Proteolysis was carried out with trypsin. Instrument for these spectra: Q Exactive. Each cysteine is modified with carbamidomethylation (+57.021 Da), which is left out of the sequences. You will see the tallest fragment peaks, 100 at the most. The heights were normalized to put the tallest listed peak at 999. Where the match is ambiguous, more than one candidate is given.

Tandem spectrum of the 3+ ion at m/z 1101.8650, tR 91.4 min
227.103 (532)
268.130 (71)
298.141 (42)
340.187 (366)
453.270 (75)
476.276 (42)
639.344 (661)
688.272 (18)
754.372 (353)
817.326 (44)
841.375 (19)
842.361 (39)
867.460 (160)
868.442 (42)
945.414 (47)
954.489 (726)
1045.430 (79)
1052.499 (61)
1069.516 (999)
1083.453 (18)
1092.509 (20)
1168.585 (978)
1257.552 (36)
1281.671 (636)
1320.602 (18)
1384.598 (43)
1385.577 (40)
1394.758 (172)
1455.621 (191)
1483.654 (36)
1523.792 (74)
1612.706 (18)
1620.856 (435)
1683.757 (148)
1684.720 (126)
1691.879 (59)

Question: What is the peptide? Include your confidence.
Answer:
- LDPTSSEGEEKFYEAPEILVDSIDYTSLR (confident)

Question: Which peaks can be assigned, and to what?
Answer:
  227.103 int PE
  298.141 int EAP
  340.187 int PEI
  453.270 int PEIL
  476.276 y4
  639.344 y5
  754.372 y6
  842.361 b15++
  867.460 y7
  954.489 y8
  1045.430 b10
  1052.499 y9-NH3
  1069.516 y9
  1168.585 y10
  1281.671 y11
  1320.602 b12
  1394.758 y12
  1483.654 b13
  1523.792 y13
  1612.706 b14
  1620.856 y14
  1683.757 b15
  1691.879 y15

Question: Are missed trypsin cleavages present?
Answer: 1, C-terminal to K11.

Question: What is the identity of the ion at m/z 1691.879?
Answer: m/z 1691.879 is y15: the last 15 residues (APEILVDSIDYTSLR), charge 1+.